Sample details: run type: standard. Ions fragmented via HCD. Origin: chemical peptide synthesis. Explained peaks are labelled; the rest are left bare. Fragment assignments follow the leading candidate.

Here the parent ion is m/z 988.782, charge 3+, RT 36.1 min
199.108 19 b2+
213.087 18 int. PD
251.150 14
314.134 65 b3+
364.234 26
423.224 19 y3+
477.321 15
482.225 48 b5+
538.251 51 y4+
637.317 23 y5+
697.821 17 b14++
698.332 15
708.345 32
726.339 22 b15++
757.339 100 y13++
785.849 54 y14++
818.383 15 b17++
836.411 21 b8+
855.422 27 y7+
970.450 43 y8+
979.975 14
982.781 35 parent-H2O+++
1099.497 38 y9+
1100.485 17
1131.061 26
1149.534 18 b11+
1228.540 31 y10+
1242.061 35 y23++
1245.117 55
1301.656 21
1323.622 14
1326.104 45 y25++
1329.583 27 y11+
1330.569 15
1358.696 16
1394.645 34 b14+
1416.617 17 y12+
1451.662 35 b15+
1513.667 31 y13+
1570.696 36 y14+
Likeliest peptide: TPDPAPEKPSESSAGPSTEEDFAVDFEK, near certain
Formula: C128H190N30O51; Explained intensity: 77%; Bond coverage: 16 of 27; Measured neutral mass: 2963.324 Da